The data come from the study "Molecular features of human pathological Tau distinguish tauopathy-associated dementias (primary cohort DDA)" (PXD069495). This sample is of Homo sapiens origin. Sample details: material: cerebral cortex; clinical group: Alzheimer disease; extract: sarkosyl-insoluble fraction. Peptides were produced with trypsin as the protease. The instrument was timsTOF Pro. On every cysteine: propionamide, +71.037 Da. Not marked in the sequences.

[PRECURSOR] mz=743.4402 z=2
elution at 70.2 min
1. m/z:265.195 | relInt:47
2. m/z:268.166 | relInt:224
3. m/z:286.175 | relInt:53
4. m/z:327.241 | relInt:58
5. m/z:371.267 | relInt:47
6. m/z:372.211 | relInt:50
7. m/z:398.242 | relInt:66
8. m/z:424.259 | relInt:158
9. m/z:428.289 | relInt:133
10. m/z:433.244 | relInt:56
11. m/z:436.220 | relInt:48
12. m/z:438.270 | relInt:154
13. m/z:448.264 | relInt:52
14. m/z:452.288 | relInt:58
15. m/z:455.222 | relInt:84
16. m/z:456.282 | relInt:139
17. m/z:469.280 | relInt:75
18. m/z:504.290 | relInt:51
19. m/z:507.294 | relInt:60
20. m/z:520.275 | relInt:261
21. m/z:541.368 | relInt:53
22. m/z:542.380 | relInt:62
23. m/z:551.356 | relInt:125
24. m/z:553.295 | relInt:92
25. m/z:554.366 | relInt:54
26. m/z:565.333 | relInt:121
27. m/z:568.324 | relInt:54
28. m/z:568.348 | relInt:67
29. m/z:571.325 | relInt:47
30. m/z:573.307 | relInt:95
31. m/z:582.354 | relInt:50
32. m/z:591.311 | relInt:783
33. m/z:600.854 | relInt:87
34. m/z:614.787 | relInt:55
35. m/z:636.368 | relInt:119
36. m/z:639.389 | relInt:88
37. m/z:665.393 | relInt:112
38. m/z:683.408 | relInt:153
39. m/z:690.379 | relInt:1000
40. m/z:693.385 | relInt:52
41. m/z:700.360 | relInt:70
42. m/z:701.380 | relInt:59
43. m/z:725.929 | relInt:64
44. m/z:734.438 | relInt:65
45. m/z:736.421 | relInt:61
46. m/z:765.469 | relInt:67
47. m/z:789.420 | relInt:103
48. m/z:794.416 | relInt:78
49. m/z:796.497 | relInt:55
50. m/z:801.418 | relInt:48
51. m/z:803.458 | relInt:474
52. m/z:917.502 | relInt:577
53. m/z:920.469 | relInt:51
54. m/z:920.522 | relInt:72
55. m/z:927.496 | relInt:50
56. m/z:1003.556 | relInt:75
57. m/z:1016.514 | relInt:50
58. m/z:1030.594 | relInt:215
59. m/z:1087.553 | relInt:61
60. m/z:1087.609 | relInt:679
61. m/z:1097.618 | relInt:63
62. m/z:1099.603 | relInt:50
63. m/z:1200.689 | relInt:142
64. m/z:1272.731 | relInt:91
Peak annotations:
433.244 y5
520.275 y6
591.311 y7
690.379 y8
803.458 y9
917.502 y10
1030.594 y11
1087.609 y12
1200.689 y13
600.854 y13++
636.368 y14++
286.175 b3
456.282 b5
683.408 b7
796.497 b8
573.307 y7-H2O
507.294 y11-NH3++
268.166 b3-H2O
438.270 b5-H2O
551.356 b6-H2O
665.393 b7-H2O
428.289 a5
734.438 prec-H2O++
398.242 LGLN internal
Leading candidate: LTALGLNLVASGGTAK (99%)
Mods: none | Chemical formula: C65H116N18O21 | Intensity explained: 69% | Bonds covered: 10 of 15 | Organism: Homo sapiens | Neutral mass: 1484.866 Da | Specificity: one end was not made by the enzyme